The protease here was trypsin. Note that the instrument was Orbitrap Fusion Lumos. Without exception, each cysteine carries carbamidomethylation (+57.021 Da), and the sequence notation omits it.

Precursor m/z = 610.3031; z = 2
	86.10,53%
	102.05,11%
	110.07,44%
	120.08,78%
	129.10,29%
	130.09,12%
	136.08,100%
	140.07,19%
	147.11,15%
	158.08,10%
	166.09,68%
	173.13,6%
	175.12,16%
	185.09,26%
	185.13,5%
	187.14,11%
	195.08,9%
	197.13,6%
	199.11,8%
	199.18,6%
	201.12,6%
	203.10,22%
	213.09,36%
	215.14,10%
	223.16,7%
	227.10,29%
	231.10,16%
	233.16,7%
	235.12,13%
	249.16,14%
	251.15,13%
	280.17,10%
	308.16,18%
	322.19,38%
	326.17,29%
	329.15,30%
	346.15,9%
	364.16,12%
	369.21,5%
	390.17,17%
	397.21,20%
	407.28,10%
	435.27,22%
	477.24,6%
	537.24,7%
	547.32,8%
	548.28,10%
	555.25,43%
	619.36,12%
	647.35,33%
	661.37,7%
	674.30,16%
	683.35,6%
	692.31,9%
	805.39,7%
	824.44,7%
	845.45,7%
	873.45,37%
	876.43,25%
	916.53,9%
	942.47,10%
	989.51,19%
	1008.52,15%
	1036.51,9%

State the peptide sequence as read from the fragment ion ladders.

In neutral form, the 2+ precursor at m/z 610.3031 has a mass of 1218.592 Da.

The y series goes from the C-terminus, and its starting value is water plus a proton (19.018):
y1 166.09: +147.07 = F
y2 329.15: +163.06 = Y
y4 555.25: +226.10 = possibly E + P
y5 692.31: +137.06 = H
y6 805.39: +113.08 = L/I
y7 876.43: +71.04 = A
y8 989.51: +113.08 = L/I
Gap from the last y ion to MH+: 230.09 = possibly E + T, or M + V

So far the sequence reads <230.09>LALH<226.10>YF, with masses in place of the unread parts. Leu and Ile weigh the same, so both are written L.

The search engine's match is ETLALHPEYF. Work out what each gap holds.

ET accounts for the 230.09 gap (calc. 230.090).
PE accounts for the 226.10 gap (calc. 226.095).
Peptide mass: 1218.592 Da (calculated).

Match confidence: high
Peak annotations:
- imm(L/I), 86.10
- a1, 102.05
- imm(H), 110.07
- imm(F), 120.08
- imm(Y), 136.08
- y1, 166.09
- int. LA, 185.13
- int. TL-CO, 187.14
- int. TL-H2O, 197.13
- int. PE-CO, 199.11
- a2, 203.10
- b2-H2O, 213.09
- int. TL, 215.14
- int. LH-CO, 223.16
- int. PE, 227.10
- b2, 231.10
- int. HP, 235.12
- int. LH, 251.15
- int. ALH, 322.19
- b3-H2O, 326.17
- y2, 329.15
- int. HPE-H2O, 346.15
- int. HPE, 364.16
- int. PEY, 390.17
- b4-H2O, 397.21
- int. LALH, 435.27
- int. LHPE, 477.24
- y4-H2O, 537.24
- y4, 555.25
- b6-H2O, 647.35
- y5-H2O, 674.30
- y5, 692.31
- y6, 805.39
- b8-H2O, 873.45
- y7, 876.43
- y8, 989.51
- b9-H2O, 1036.51